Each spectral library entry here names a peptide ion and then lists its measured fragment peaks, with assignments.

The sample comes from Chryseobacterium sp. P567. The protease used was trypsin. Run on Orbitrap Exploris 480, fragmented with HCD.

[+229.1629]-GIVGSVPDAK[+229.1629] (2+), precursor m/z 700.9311
110.07;5
136.08;6
173.15;6
175.16;3
186.15;4
188.16;5
202.08;43
229.17;3
230.17;72 tag ion
248.18;3
259.20;4 a1
287.19;25 b1
343.25;3
372.28;29 a2
376.28;33 y1
400.28;53 b2
414.29;4
433.30;3
447.31;97 y2
460.26;11
471.35;9 a3
473.33;8
499.34;32 b3
504.28;4
505.27;5
545.35;4
546.38;6
556.36;17 b4
562.34;5 y3
573.34;11
590.37;3
615.40;13 a5
625.39;5 b5-H2O
643.40;54 b5
659.39;100 y4
668.90;22
669.41;7
673.40;7
691.93;9
692.42;4 prec-NH3^2+
696.46;3
714.47;26 a6
724.45;14 b6-H2O
741.34;4
742.47;56 b6
758.46;8 y5
791.42;4
815.45;4
845.49;11 y6
902.51;34 y7
954.54;51 b8
1001.58;26 y8
1008.56;4
1025.59;7 b9
1043.59;3
1114.67;4 y9
1171.69;11
1226.71;3
1228.72;4
1242.74;8
1243.74;17
1244.73;19
1245.74;31
1246.74;48
Match probability: 0.99

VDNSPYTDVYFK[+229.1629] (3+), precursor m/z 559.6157
110.07;20
119.05;4
120.08;40 imm(F)
136.08;100 imm(Y)
159.09;4
169.10;5
175.12;12
187.11;9 a2
202.08;40
215.10;6 b2
217.08;5 int. TD
230.08;3 int. DN
230.17;39 tag ion
231.11;3
233.13;11 int. PY-CO
235.14;3
248.18;10
253.09;4
261.12;8 int. PY
283.14;7
288.20;28
317.11;3 int. DNS
317.18;4
359.21;10
362.17;3 int. PYT
371.23;10
375.27;8
376.28;95 y1
416.18;4 b4
418.25;3
426.75;5
430.29;3
446.24;23
447.31;5
458.28;11
459.19;4
460.26;4
460.29;6
472.30;3
477.20;22 int. PYTD
485.78;3
489.36;15
513.23;3 b5
515.30;7
522.34;4
523.34;82 y2
531.33;20
536.31;3
541.32;4
544.29;6
546.22;4
576.27;3 int. PYTDV
602.44;4
603.45;4
604.39;20
686.41;38 y3
741.44;7
785.47;3 y4
829.45;7
830.45;22
892.37;4 b8
900.50;4 y5
960.53;3
1001.54;3 y6
Match probability: 0.99